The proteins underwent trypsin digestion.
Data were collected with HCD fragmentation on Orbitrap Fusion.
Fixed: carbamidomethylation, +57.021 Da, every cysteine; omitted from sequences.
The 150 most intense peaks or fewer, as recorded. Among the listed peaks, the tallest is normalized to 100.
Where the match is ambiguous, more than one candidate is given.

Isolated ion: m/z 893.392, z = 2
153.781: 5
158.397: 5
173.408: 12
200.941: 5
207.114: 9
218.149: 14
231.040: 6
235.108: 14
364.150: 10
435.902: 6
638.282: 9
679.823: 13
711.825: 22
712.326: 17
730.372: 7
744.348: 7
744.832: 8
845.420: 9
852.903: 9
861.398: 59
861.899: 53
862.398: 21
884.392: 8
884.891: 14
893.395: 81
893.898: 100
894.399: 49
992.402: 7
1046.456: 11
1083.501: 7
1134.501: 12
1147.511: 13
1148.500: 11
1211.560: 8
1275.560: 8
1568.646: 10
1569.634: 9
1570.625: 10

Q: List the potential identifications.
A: AYEFGATHDAASM[Oxidation]AEAK
Reliability: 99%

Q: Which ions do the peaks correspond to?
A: y2 at 218.15, y10 at 1046.46, y11 at 1147.51, y13 at 1275.56, y13++ at 638.28, y14++ at 711.83, b2 at 235.11, b3 at 364.15, b9 at 992.40, b11 at 1134.50, b15 at 1568.65, y8-CH4SO at 730.37, y11-CH4SO at 1083.50, y13-CH4SO at 1211.56, y14-CH4SO++ at 679.82, a2 at 207.11, prec-CH4SO++ at 861.40, prec-H2O++ at 884.39, prec-NH3++ at 884.89, prec++ at 893.40, y14++ isotope at 712.33, prec-CH4SO++ isotope at 861.90, prec-CH4SO++ 2nd isotope at 862.40, prec++ isotope at 893.90, prec++ 2nd isotope at 894.40

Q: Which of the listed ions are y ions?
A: y2, y10, y11, y13 and y14.

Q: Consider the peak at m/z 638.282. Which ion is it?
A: The ion observed at m/z 638.282 is y13++. It represents the last 13 residues (GATHDAASMAEAK), charge 2+.